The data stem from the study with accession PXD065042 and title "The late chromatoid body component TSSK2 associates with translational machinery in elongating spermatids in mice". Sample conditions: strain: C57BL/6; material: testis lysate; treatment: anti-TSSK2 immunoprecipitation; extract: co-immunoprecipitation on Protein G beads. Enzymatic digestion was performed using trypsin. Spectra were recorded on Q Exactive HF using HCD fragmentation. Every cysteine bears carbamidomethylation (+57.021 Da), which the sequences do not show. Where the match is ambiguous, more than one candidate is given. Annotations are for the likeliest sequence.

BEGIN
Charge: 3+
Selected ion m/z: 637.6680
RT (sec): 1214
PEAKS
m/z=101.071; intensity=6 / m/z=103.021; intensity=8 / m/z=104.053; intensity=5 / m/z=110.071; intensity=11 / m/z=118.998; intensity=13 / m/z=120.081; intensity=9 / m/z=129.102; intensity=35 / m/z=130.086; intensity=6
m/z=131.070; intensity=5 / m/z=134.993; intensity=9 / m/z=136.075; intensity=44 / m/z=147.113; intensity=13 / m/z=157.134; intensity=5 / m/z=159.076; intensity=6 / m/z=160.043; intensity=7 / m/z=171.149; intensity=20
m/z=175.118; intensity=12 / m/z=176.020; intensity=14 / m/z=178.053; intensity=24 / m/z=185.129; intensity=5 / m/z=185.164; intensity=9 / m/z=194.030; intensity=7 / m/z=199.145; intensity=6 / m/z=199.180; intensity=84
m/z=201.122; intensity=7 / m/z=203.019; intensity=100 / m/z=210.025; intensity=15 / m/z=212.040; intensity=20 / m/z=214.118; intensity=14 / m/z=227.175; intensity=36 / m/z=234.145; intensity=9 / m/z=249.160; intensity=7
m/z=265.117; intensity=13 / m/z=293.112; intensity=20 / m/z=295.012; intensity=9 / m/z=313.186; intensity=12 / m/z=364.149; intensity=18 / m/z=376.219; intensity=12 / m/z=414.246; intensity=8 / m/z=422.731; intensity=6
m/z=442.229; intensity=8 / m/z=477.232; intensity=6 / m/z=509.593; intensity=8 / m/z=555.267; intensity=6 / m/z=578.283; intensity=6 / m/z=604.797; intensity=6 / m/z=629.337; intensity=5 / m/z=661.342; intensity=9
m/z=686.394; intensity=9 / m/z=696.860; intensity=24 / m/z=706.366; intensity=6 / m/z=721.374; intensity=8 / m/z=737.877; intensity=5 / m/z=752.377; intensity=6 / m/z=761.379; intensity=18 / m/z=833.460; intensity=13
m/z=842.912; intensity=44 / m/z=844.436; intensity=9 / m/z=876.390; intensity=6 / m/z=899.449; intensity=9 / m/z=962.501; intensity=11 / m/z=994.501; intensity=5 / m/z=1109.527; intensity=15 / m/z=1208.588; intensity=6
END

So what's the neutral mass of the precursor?
Taking the proton mass 1.00728 off the m/z and then multiplying by 3 gives 1909.982 Da.

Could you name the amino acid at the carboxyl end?
Lysine (K)

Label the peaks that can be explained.
147.113 (y1+ +K) | 234.145 (y2+ +S) | 376.219 (y4+ +AA) | 578.283 (y6+ +SD) | 706.366 (y7+ +K) | 994.501 (y9+ +CK) | 1109.527 (y10+ +D) | 555.267 (y10++) | 1208.588 (y11+ +V) | 604.797 (y11++) | 661.342 (y12++ +L) | 696.860 (y13++ +A) | 761.379 (y14++ +E) | 842.912 (y15++ +Y) | 899.449 (y16++ +L) | 227.175 (b2+ +LL) | 129.102 (y1-H2O+) | 130.086 (y1-NH3+) | 752.377 (y14-H2O++) | 199.180 (a2+) | 364.149 (YEA internal) | 477.232 (LYEA internal) | 136.075 (Y immonium)

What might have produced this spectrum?
1) LLYEALVDCKKSDAASK - 99%

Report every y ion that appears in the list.
y1, y2, y4, y6, y7, y9, y10, y11, y12, y13, y14, y15 and y16.

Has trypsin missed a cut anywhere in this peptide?
No cut occurred after K10 and K11, so the count is 2.